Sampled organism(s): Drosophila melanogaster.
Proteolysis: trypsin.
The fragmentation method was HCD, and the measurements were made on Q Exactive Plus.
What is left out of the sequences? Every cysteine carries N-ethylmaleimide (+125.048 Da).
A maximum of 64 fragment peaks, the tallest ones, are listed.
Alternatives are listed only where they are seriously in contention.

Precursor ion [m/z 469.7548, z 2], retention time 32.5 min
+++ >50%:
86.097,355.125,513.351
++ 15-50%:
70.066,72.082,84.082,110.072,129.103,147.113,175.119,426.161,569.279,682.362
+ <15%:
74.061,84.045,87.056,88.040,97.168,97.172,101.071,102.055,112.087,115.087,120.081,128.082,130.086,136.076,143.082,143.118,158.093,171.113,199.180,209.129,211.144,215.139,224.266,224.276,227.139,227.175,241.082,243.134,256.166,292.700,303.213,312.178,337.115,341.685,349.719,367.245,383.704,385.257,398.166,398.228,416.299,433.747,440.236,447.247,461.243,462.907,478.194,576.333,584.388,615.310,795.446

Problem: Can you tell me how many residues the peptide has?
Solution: 8 amino acid residues.

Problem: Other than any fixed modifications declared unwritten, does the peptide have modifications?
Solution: Yes, it carries cyclisation to pyroglutamate on the N-terminus.

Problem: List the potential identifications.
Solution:
#1 [-17.0265]-QENAPIRK - 99%

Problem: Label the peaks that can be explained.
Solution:
  513.351 y4
  86.097 imm L/I
  355.125 b3
  129.103 y1-H2O
  84.082 imm K-NH3
  70.066 imm P
  147.113 y1
  426.161 b4
  87.056 imm N
  461.243 p-NH3^2+
  241.082 b2
  84.045 a1
  130.086 y1-NH3
  584.388 y5
  102.055 imm E
  101.071 imm Q
  303.213 y2
  112.087 imm R-NH3
  367.245 int(PIR)
  211.144 int(PI)
  416.299 y3
  398.166 a4
  349.719 y6^2+
  337.115 b3-H2O
  292.700 y5^2+
Likely interfering peptide: AAILEQHR (2+), giving b2 143.082, y1 175.119, b3 256.166, y2 312.178, y3 440.236, y4 569.279, y5 682.362, y6 795.446